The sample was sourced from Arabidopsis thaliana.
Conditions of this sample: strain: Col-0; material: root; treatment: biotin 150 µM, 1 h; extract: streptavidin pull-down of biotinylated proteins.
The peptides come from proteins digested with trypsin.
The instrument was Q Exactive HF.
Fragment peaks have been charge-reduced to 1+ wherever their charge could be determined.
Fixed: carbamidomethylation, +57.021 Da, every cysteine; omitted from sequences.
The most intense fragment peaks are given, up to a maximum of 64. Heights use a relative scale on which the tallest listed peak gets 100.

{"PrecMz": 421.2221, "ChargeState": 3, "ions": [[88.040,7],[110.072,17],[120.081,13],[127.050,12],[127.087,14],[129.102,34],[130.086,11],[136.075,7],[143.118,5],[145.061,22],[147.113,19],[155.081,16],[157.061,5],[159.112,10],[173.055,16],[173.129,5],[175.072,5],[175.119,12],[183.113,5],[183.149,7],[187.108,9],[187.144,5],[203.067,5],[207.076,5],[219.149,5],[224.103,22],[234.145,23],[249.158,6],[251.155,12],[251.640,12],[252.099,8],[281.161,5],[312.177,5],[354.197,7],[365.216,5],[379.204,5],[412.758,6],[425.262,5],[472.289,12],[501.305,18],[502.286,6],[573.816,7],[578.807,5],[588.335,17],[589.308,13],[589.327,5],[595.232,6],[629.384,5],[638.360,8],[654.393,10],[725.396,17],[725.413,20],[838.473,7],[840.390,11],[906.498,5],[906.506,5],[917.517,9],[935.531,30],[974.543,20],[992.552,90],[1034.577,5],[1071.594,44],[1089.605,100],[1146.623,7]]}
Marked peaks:
a1+: 88.040
immonium H: 110.072
internal-GP-CO: 127.087
y1-H2O+: 129.102
y1-NH3+: 130.086
a2+: 145.061
y1+: 147.113
internal-GP: 155.081
internal-VS-CO: 159.112
b2+: 173.055
internal-VS: 187.108
y2+: 234.145
y5++: 251.155
b3-H2O+: 252.099
y7-H2O++: 354.197
internal-PGPL: 365.216
y5+: 501.305
y12++: 573.816
y6+: 588.335
internal-PGPLHS: 589.308
y7+: 725.396
y8+: 838.473
y9-H2O+: 917.517
y9+: 935.531
y10-H2O+: 974.543
y10+: 992.552
y11-H2O+: 1071.594
y11+: 1089.605
y12+: 1146.623
Leading candidate: DGPGPLHSPAVSK
Reliability: 99%
Could also be: n/a
Mods: none
Molecular formula: C55H88N16O18
Monoisotopic mass: 1260.6463 Da
Mass error: -1.4 ppm
Explained intensity: 70%
Bond coverage: 10 of 12
Neutral mass: 1260.644 Da
Order taken from the database: P9-V11